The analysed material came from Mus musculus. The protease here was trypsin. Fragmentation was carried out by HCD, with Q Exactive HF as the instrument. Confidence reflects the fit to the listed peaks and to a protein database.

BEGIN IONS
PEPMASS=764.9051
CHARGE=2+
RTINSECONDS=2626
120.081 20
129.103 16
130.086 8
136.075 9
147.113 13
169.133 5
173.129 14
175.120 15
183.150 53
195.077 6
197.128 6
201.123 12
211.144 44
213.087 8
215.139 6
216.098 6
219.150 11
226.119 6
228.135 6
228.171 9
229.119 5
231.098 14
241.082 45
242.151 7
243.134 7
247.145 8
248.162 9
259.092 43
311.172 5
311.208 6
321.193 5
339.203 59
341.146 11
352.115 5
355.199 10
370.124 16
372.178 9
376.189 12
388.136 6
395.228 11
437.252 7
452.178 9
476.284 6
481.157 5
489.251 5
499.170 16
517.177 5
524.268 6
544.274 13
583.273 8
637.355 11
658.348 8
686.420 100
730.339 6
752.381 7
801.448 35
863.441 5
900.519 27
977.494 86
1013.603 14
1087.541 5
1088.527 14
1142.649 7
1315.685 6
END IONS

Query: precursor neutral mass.
It comes to 1527.796 Da, via (m/z − 1.00728) × 2.

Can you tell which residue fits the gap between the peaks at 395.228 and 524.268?
Measured gap 129.040 versus residue mass 129.043: a match to glutamate (E).

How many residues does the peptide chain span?
Its length is 14 residues.

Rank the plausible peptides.
GGVPLQPQDLEFTK (prob. 99%)

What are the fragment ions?
imm(F)	120.081
y1-H2O	129.103
y1-NH3	130.086
y1	147.113
y2	248.162
b4	311.172
internal PLQ	339.203
internal PQD	341.146
y3	395.228
y8^2	489.251
y4	524.268
y9-H2O^2	544.274
internal PQDLE	583.273
y5	637.355
y11^2	658.348
internal PQDLEF	730.339
y6	752.381
y8	977.494
y9-H2O	1087.541
y9-NH3	1088.527
y11	1315.685